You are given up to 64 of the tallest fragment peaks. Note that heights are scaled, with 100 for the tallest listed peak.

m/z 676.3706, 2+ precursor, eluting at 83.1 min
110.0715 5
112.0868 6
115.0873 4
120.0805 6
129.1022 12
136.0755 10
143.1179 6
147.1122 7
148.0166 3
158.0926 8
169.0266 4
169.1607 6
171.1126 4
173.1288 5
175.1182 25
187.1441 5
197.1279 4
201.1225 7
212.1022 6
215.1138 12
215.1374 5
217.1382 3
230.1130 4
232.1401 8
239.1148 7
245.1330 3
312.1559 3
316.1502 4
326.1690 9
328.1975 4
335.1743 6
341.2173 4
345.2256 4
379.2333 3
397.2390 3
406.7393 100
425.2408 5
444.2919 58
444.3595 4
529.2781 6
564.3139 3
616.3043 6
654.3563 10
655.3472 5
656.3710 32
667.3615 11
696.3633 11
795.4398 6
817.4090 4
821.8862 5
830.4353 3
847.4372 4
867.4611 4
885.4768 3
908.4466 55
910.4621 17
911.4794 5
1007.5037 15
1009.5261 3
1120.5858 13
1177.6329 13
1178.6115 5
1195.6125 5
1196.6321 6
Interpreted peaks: 175.1182 -> y1, 232.1401 -> y2, 345.2256 -> y3, 444.2919 -> y4, 656.3710 -> y6, 406.7393 -> y7 2+, 564.3139 -> y10 2+, 326.1690 -> b3, 425.2408 -> b4, 696.3633 -> b6, 908.4466 -> b8, 1007.5037 -> b9, 1120.5858 -> b10, 1177.6329 -> b11, 158.0926 -> y1-NH3, 215.1138 -> y2-NH3, 328.1975 -> y3-NH3, 795.4398 -> y7-NH3, 910.4621 -> y8-NH3, 1009.5261 -> y9-NH3, 197.1279 -> a2, 667.3615 -> prec-H2O 2+, 143.1179 -> int. IG-CO, 171.1126 -> int. IG, 173.1288 -> int. TV-CO, 187.1441 -> int. IT-CO, 201.1225 -> int. TV, 215.1374 -> int. IT, 312.1559 -> int. PDV, 316.1502 -> int. TVD, 112.0868 -> immonium R-NH3
Likeliest peptide: [Gln->pyro-Glu]-QITVDRPDVIGR
Reliability: 0.99
Modified residues: cyclisation to pyroglutamate on the N-terminus; Calculated mass: 1350.7256 Da; Share of listed intensity explained: 73%; Backbone bonds with an ion: 9 of 11; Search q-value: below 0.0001; Species: Bacillus atrophaeus; Measured neutral mass: 1350.727 Da; Order not shown by the fragments: Q1-I2, P7-D8

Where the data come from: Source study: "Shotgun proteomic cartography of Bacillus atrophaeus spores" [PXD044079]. The sample was taken from Bacillus atrophaeus ATCC 9372. Conditions of this sample: strain: ATCC 9372; material: spores; extract: SDS-PAGE single band, trypsin digest. Peptides were produced with trypsin as the protease. Instrument: Q Exactive HF.